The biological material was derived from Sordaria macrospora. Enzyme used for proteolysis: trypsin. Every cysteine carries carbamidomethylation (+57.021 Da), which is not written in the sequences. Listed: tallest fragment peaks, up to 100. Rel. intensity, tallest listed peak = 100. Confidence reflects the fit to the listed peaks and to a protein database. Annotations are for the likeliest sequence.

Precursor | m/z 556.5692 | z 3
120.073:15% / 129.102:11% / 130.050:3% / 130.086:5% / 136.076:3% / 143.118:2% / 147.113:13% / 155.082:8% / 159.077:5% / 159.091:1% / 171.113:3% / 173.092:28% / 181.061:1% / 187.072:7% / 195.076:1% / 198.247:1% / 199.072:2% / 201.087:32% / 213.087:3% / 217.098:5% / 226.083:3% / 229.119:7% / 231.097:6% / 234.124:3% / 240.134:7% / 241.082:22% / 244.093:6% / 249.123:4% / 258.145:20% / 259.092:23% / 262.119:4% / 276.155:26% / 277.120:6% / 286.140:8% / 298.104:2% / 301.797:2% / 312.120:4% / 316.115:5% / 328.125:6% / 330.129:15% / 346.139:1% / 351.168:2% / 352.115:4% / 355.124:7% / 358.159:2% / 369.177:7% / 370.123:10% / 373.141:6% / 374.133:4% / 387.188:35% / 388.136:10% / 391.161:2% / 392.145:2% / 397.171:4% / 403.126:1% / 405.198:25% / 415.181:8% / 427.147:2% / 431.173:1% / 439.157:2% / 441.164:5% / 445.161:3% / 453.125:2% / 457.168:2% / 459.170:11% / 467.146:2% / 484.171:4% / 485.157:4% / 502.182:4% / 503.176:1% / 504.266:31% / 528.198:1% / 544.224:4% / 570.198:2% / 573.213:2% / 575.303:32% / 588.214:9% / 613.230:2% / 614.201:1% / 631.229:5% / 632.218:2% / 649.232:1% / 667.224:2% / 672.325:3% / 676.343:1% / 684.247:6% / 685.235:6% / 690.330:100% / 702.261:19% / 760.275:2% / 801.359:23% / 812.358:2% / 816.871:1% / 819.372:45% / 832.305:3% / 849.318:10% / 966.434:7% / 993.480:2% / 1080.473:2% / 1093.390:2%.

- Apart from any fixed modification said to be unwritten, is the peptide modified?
  The answer is no.

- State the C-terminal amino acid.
  K, lysine.

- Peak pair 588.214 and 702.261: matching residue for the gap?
  A difference of 114.047 is observed; it matches asparagine (N), residue mass 114.043.

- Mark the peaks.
  147.113: y1 +K
276.155: y2 +E
405.198: y3 +E
504.266: y4 +V
575.303: y5 +A
690.330: y6 +D
819.372: y7 +E
966.434: y8 +F
201.087: b2 +AE
330.129: b3 +E
459.170: b4 +E
588.214: b5 +E
702.261: b6 +N
849.318: b7 +F
1093.390: b9 +ED
129.102: y1-18
130.086: y1-17
258.145: y2-18
387.188: y3-18
672.325: y6-18
801.359: y7-18
312.120: b3-18
441.164: b4-18
570.198: b5-18
684.247: b6-18
685.235: b6-17
832.305: b7-17
173.092: a2
143.118: internal-AV-28
159.077: internal-DA-28
171.113: internal-AV
187.072: internal-DA
226.083: internal-EN-18
229.119: internal-VE
231.097: internal-EE-28
234.124: internal-NF-28
241.082: internal-EE-18
244.093: internal-EN
249.123: internal-FE-28
259.092: internal-EE
262.119: internal-NF
277.120: internal-FE
286.140: internal-DAV
298.104: internal-EDA-18
316.115: internal-EDA
358.159: internal-VEE
370.123: internal-EEE-18
374.133: internal-FED-18
388.136: internal-EEE
391.161: internal-ENF
392.145: internal-FED
415.181: internal-EDAV

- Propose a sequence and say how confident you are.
  AEEEENFEDAVEEK
Confidence: 99%

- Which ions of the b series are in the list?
  b2, b3, b4, b5, b6, b7 and b9.

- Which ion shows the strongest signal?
  Assignment for m/z 690.330: y6, i.e. the last 6 residues (DAVEEK), charge 1+.

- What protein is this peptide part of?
  Calpain catalytic domain-containing protein (SMACR_04079, A0A8S8ZMG9), residues 717 to 730.